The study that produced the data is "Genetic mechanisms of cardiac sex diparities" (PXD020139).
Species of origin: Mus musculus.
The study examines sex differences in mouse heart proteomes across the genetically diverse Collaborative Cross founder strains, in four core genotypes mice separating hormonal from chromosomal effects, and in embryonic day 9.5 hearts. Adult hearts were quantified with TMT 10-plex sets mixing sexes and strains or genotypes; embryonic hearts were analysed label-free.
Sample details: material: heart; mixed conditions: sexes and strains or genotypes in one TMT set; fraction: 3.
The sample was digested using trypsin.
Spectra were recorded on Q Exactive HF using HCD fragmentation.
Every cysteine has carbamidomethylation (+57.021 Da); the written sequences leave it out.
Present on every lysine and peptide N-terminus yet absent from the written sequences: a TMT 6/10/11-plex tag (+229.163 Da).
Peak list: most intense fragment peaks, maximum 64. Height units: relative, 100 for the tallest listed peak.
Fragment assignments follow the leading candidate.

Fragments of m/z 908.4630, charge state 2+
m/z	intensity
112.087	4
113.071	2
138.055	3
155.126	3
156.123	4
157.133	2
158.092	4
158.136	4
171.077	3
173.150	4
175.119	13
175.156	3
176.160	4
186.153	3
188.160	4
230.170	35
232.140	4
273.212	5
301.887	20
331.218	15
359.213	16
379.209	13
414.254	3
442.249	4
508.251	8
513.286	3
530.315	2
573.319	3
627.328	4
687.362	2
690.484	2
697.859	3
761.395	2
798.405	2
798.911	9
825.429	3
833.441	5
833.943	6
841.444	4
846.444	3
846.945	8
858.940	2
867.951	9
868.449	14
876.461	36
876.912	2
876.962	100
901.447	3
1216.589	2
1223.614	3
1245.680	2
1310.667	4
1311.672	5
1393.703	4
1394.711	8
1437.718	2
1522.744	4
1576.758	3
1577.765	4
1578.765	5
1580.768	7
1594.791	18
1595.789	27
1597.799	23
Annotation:
- 175.119: y1
- 232.140: y2
- 379.209: y3
- 508.251: y4
- 1310.667: y9
- 359.213: b1
- 1437.718: b8
- 158.092: y1-NH3
- 1393.703: y10-CH4SO
- 442.249: b2-CH4SO
- 513.286: b3-CH4SO
- 627.328: b4-CH4SO
- 331.218: a1
- 876.461: prec-CH4SO²⁺
- 112.087: imm. R-NH3
- 230.170: intact tag
- 1311.672: y9 13C
Likeliest peptide: EM[Oxidation]ANMKEEFGR, highly likely, 95%; else EMANM[Oxidation]KEEFGR, less likely, 5%
Same sequence; the site is what is uncertain.
Modifications: oxidation on M2
Precursor error: +3.0 ppm
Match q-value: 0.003
Source protein: Myosin-6 (Myh6, Q02566)
Location: 850-860
Taxon: Mus musculus